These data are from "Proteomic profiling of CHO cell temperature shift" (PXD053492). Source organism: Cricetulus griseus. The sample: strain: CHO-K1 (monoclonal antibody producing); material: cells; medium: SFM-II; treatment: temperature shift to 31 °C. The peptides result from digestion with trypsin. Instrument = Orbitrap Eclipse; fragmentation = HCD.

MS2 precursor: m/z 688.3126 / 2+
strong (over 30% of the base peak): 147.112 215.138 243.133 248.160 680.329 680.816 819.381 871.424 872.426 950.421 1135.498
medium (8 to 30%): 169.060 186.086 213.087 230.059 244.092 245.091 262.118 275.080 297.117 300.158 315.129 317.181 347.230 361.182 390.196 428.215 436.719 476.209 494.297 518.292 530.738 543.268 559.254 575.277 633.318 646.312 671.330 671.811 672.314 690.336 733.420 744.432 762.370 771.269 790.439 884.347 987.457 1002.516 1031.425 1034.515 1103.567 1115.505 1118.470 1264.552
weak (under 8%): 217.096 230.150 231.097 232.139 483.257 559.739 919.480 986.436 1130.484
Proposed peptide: FNQDPQAVDEGR
Match probability: 90%
Alternatives: none
Precursor mass error: -4.2 ppm
Share of listed intensity explained: 9%
Backbone bonds with an ion: 7 of 11
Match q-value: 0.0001
Species: Cricetulus griseus
Measured neutral mass: 1374.611 Da
Stretches of unproven order: F1-N2, Q3-D4, P5-Q6, G11-R12
Matched peaks: 871.424 y8 | 262.118 b2 | 476.209 y4 | 646.312 y6 | 361.182 y3 | 575.277 y5 | 245.091 b2-NH3 | 232.139 y2